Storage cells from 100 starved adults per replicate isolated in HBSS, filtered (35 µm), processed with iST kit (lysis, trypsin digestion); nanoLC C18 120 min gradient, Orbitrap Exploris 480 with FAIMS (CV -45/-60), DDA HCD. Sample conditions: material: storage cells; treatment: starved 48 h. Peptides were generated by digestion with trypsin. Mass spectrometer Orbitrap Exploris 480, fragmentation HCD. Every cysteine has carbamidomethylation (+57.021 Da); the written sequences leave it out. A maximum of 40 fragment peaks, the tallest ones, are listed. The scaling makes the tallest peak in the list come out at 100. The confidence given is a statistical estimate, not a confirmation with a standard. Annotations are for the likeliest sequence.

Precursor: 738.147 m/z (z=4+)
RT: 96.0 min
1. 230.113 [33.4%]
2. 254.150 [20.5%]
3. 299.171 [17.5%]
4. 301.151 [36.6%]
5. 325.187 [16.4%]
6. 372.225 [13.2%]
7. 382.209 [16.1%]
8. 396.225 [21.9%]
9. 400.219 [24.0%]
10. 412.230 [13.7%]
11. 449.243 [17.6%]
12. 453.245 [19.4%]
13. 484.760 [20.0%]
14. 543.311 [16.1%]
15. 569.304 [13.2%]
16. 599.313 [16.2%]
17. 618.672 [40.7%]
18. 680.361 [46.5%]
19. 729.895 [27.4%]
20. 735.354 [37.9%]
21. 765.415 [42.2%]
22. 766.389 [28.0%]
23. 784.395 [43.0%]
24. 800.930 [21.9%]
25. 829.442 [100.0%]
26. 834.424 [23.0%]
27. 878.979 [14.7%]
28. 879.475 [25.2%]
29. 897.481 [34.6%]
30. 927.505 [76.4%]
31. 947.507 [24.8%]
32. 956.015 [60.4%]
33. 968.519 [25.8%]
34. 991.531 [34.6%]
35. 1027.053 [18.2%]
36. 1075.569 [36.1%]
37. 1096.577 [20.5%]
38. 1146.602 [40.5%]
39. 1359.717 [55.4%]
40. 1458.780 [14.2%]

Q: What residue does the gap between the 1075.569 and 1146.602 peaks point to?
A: The observed gap, 71.033, agrees with the residue mass of alanine (A), 71.037.

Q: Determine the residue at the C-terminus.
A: Lysine [K].

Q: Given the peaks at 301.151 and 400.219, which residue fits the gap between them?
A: Delta = 99.068; match: valine (V) (residue mass 99.068).

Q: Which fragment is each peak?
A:
- 412.230: y3 +HQK
- 735.354: y6 +GHE
- 834.424: y7 +V
- 947.507: y8 +L
- 1075.569: y10 +GA
- 1146.602: y11 +A
- 1359.717: y14 +GGV
- 680.361: y14++
- 1458.780: y15 +V
- 729.895: y15++
- 765.415: y16++ +A
- 800.930: y17++ +A
- 829.442: y18++ +G
- 878.979: y19++ +V
- 927.505: y20++ +P
- 618.672: y20+++
- 956.015: y21++ +G
- 991.531: y22++ +A
- 1027.053: y23++ +A
- 230.113: b3 +TGA
- 301.151: b4 +A
- 400.219: b5 +V
- 599.313: b8 +GAA
- 784.395: b11 +AGG
- 897.481: b12 +L
- 968.519: b13 +A
- 1096.577: b15 +AG
- 382.209: b5-H2O
- 766.389: b11-H2O
- 879.475: b12-H2O
- 372.225: a5
- 254.150: int. GPV
- 299.171: int. GAAV
- 325.187: int. AGPV
- 396.225: int. PVGAA

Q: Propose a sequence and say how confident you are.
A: TGAAVGAAAGGLAAGPVGAAVGGVAGALVGHEHQK, probability 99%

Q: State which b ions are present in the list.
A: b3, b4, b5, b8, b11, b12, b13 and b15.

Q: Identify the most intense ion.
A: The identity of the m/z 829.442 peak is y18++: the last 18 residues (GAAVGGVAGALVGHEHQK), charge 2+.

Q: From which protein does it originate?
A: Glycine zipper domain-containing protein (RvY_13337-1, A0A1D1VW31, Ramazzottius varieornatus), residues 196 to 230.

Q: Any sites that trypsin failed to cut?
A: No missed cleavages.